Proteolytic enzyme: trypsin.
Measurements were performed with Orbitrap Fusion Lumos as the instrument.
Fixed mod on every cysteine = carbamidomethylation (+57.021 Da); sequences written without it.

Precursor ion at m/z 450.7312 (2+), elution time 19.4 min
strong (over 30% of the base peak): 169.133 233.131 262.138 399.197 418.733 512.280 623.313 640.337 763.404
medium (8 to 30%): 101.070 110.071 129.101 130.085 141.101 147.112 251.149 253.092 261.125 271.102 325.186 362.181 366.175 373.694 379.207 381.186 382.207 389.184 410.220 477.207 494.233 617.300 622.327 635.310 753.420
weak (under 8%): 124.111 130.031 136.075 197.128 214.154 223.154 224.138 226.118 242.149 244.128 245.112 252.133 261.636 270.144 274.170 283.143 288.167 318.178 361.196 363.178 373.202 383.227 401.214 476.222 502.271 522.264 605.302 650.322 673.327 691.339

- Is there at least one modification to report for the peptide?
  Yes (oxidation on M1).

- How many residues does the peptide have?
  Its length is 7 residues.

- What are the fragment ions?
  * 147.112 = y1
* 262.138 = y2
* 399.197 = y3
* 512.280 = y4
* 640.337 = y5
* 753.420 = y6
* 261.125 = b2
* 389.184 = b3
* 502.271 = b4
* 129.101 = y1-H2O
* 130.085 = y1-NH3
* 244.128 = y2-H2O
* 245.112 = y2-NH3
* 381.186 = y3-H2O
* 622.327 = y5-H2O
* 623.313 = y5-NH3
* 197.128 = b2-CH4SO
* 325.186 = b3-CH4SO
* 233.131 = a2
* 418.733 = prec-CH4SO++
* 214.154 = int. IQ-CO
* 223.154 = int. LH-CO
* 242.149 = int. IQ
* 251.149 = int. LH
* 253.092 = int. HD
* 366.175 = int. LHD
* 379.207 = int. QLH
* 494.233 = int. QLHD
* 101.070 = immonium Q
* 110.071 = immonium H

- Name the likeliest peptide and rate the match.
  M[Oxidation]IQLHDK
Chance of being right: 0.99
Close rivals: none

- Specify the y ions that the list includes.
  y1, y2, y3, y4, y5 and y6.

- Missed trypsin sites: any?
  Missed cleavages: none.

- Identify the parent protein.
  Hypoxanthine phosphoribosyltransferase (Fjoh_0421, A5FMV8), residues 1 to 7.

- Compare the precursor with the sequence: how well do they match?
  Calculated m/z: 450.7340; error: -6.3 ppm.